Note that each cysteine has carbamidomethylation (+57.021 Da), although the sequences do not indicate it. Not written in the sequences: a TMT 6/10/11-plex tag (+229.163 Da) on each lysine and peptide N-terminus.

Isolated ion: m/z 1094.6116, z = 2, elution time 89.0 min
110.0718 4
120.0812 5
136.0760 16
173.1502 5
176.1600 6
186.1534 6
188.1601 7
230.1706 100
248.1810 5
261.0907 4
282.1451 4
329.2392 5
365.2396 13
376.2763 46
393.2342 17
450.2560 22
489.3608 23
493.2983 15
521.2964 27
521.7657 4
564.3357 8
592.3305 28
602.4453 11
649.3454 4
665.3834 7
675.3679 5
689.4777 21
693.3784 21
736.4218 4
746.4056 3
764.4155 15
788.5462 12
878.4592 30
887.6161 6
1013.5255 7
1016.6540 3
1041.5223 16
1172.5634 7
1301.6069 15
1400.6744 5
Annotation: imm(Y) 136.0760, tag ion 230.1706, int. ME 261.0907, a1+ 365.2396, y1+ 376.2763, b1+ 393.2342, b2+ 450.2560, y2+ 489.3608, a3+ 493.2983, b3+ 521.2964, a4+ 564.3357, b4+ 592.3305, y3+ 602.4453, a5+ 665.3834, b5-H2O+ 675.3679, y4+ 689.4777, b5+ 693.3784, a6+ 736.4218, b6-H2O+ 746.4056, b6+ 764.4155, y5+ 788.5462, b7+ 878.4592, y6+ 887.6161, a8+ 1013.5255, y7+ 1016.6540, b8+ 1041.5223, b9+ 1172.5634, b10+ 1301.6069, b11+ 1400.6744
Best candidate: YGAATANYMEVVSLLK
Match probability: 99%
PTMs: only the fixed ones
Molecular formula: C94[13C]8H164N20[15N]2O28S
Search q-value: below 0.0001
Species: Mus musculus
Order taken from the database: none

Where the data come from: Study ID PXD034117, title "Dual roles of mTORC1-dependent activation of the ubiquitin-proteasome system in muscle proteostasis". The sample under study is from Mus musculus. Proteomics of mouse muscle with chronic mTORC1 stimulation through muscle-specific Tsc1 deletion, with or without PKB/Akt stimulation, compared with controls. The study tests how mTORC1 drives ubiquitin-proteasome system stimulation and muscle atrophy. Sample conditions: material: skeletal muscle. Protease for the digest: trypsin. Spectra from Q Exactive HF.